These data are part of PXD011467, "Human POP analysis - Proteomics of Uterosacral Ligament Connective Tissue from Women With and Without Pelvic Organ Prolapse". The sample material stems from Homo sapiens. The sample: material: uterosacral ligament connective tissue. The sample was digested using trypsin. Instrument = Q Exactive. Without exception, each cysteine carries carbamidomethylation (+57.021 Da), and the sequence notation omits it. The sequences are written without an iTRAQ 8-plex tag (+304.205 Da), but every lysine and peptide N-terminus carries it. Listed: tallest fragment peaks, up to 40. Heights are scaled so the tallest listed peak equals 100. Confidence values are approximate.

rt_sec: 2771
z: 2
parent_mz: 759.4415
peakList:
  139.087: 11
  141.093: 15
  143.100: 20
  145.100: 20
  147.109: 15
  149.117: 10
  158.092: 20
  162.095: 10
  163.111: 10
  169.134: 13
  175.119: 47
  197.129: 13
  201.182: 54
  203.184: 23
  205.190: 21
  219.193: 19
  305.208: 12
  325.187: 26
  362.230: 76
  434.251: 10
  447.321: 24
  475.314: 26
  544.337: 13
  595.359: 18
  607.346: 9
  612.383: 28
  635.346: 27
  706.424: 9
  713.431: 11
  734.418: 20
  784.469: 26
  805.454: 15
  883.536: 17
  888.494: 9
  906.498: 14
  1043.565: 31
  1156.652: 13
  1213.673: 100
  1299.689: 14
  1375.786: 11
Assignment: GLCVATPVQLR
How sure: firm, 99%
Elemental formula: C59[13C]7H116N19[15N]O18S; Calculated mass: 1516.8702 Da; Cleavages seen: 7 of 10; Order not shown by the fragments: P7-L10
Assigned peaks: 175.119 [y1], 612.383 [y5], 713.431 [y6], 784.469 [y7], 883.536 [y8], 1043.565 [y9], 1156.652 [y10], 362.230 [b1], 475.314 [b2], 635.346 [b3], 734.418 [b4], 805.454 [b5], 906.498 [b6], 158.092 [y1-17], 595.359 [y5-17], 888.494 [b6-18], 447.321 [a2], 706.424 [a4], 169.134 [PV-28 internal], 197.129 [PV internal], 325.187 [PVQ internal]